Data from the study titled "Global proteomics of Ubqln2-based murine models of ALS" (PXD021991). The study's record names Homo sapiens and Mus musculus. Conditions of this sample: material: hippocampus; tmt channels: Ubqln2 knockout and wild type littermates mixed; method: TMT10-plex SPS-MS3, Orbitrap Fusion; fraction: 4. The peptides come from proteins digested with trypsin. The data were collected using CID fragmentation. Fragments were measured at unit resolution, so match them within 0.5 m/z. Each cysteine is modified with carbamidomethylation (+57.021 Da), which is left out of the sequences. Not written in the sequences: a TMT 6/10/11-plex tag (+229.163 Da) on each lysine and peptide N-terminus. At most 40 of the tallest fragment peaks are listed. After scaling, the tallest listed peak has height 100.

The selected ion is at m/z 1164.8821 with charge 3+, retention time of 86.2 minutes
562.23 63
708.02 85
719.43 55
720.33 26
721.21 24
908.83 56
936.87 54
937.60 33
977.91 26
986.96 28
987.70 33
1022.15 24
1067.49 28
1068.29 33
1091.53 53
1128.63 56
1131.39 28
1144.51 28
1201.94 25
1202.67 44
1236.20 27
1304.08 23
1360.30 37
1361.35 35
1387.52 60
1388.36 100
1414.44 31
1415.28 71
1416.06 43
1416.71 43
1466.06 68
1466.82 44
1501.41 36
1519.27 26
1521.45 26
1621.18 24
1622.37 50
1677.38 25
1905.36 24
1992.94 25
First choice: SCELPAEQSQCTGPESSPQVN(deam)DAEVGEK, probability 85%
Modified residues: deamidation on N21
Formula: C137[13C]8H232N36[15N]2O57S2
Calculated monoisotopic mass: 3491.6074 Da
Precursor error: +4.9 ppm
Cleavages seen: 11 of 27
Taxon: Mus musculus
Neutral mass: 3491.624 Da
Order taken from the database: S1-L4, P5-A6, E7-Q8, P14-V20, N21-E24, G26-K28
Fragment assignments: 562.23 -> y3, 719.43 -> b4, 720.33 -> b4 13C, 908.83 -> y15++, 936.87 -> y16++, 986.96 -> b16-H2O++, 987.70 -> y17++, 1067.49 -> y18++, 1091.53 -> y8, 1131.39 -> y19++, 1144.51 -> b8, 1201.94 -> b20++, 1304.08 -> y22++, 1387.52 -> y24++, 1416.71 -> b24++, 1466.06 -> b25++